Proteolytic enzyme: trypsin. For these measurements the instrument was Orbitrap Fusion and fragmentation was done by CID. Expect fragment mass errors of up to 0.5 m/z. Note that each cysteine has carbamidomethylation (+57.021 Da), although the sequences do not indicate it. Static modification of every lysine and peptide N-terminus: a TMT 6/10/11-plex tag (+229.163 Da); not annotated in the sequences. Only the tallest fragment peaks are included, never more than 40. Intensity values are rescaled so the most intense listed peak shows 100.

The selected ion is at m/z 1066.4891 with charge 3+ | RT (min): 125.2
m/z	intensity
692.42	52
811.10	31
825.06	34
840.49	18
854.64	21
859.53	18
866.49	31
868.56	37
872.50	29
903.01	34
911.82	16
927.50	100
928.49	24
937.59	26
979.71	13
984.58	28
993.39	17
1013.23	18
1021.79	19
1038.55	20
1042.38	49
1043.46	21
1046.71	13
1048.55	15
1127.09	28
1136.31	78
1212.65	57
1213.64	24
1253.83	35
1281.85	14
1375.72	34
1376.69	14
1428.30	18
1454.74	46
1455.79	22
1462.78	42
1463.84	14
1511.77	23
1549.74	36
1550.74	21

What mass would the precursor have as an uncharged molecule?
The calculation (m/z − 1.00728) × 3 returns 3196.445 Da.

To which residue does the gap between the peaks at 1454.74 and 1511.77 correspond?
It works out to 57.03, which fits glycine (G) (residue mass 57.02).

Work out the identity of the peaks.
y8 927.50, b20^2+ 1136.31, y11 1212.65, b4 692.42, y9 1042.38, b12 1454.74, y13 1462.78, b15^2+ 868.56, y14 1549.74, y24^2+ 1253.83, b14^2+ 825.06, b16-H2O^2+ 903.01, y12 1375.72, b6 866.49, y16^2+ 872.50, b17-H2O^2+ 984.58, b20-H2O^2+ 1127.09, y11 13C 1213.64, y8 13C 928.49, b13 1511.77, b12 13C 1455.79, y14 13C 1550.74, y9 13C 1043.46, b15-H2O^2+ 859.53, b18-H2O^2+ 1013.23, y27^2+ 1428.30, y7 840.49, b17^2+ 993.39, b16^2+ 911.82, b23^2+ 1281.85, y13 13C 1463.84, y12 13C 1376.69

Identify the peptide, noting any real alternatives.
LSFDSSPTSSTDGHSSYGLDSGFCTISR (99%)

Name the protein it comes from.
Cdc42 effector protein 1 (CDC42EP1, Q00587), residues 138 to 165.